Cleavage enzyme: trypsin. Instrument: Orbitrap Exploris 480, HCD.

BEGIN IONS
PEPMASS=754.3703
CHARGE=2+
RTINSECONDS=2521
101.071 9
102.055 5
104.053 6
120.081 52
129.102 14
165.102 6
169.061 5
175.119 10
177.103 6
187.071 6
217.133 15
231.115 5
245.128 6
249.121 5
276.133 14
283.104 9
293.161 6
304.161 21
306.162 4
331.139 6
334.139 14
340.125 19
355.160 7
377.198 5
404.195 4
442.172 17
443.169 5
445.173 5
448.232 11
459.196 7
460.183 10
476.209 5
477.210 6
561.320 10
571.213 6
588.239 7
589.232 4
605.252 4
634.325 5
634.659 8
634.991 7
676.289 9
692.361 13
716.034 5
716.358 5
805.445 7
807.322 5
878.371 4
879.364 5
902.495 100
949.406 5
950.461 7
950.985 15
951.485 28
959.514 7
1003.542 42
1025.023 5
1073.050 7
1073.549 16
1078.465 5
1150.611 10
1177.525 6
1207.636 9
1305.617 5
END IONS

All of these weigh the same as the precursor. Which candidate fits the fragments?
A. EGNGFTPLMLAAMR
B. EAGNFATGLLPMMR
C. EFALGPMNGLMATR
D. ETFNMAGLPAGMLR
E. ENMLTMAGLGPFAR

A; EGNGFTPLMLAAMR.

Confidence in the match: fairly confident
Marked peaks: 102.055 [a1], 104.053 [M immonium], 120.081 [F immonium], 169.061 [b2-H2O], 175.119 [y1], 187.071 [b2], 283.104 [b3-H2O], 306.162 [y2], 340.125 [b4-H2O], 377.198 [y3], 448.232 [y4], 561.320 [y5], 588.239 [b6-H2O], 589.232 [b6-NH3], 692.361 [y6], 805.445 [y7], 902.495 [y8], 1003.542 [y9], 1150.611 [y10], 1207.636 [y11]
Looks chimeric with: AGFQFEGMPFPEQLKKVQAAMAEGDER, charge 4, m/z 753.61; its peaks: 276.133 [b3], 304.161 [y2], 404.195 [b4], 476.209 [y4], 605.252 [y5], 676.289 [y6], 878.371 [y8], 949.406 [y9]